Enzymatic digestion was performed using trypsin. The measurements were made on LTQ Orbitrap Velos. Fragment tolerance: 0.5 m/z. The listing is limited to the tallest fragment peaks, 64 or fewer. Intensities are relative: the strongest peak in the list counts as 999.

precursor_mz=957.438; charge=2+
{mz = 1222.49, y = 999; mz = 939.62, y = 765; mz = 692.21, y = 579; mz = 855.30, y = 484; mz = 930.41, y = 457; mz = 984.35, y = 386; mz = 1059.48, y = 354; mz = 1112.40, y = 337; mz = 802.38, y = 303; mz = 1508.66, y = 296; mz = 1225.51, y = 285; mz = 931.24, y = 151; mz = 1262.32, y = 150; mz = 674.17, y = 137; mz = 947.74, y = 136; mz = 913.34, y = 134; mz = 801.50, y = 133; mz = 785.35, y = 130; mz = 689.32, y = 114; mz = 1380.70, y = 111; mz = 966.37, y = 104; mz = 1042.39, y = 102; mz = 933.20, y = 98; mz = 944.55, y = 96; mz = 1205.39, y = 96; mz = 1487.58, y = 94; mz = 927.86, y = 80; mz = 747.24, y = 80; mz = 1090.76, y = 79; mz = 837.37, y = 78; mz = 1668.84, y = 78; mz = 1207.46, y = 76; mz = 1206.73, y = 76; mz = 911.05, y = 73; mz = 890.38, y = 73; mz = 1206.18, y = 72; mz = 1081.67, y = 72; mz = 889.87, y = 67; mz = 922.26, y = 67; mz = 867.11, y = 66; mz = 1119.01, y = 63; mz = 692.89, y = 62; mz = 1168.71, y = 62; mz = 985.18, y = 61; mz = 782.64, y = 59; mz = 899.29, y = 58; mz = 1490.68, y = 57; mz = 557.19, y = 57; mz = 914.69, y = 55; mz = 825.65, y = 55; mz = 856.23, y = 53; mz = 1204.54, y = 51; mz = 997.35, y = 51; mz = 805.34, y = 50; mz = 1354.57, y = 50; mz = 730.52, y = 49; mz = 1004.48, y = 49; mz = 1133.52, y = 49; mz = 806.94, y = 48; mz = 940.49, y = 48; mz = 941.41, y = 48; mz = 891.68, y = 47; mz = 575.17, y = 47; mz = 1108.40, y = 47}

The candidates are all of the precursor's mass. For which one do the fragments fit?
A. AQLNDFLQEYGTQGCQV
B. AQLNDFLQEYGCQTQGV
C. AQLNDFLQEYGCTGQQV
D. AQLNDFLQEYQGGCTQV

A
Per candidate, the matched b and y ions number 14 for A, 11 for B, 12 for C and 12 for D.

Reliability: 0.99
Ions assigned: {"y7-18": 674.17, "b6": 689.32, "y7": 692.21, "b7-17": 785.35, "b7": 802.38, "y8-18": 837.37, "y8": 855.30, "y8 iso1": 856.23, "b8-17": 913.34, "b8": 930.41, "b8 iso1": 931.24, "y9-18": 966.37, "y9": 984.35, "y9 iso1": 985.18, "b9-17": 1042.39, "b9": 1059.48, "y10": 1112.40, "b10-18": 1204.54, "y11-18": 1207.46, "b10": 1222.49, "y11": 1225.51, "y12-18": 1354.57, "b12": 1380.70, "y13": 1487.58, "b13-18": 1490.68, "b13": 1508.66, "b15": 1668.84}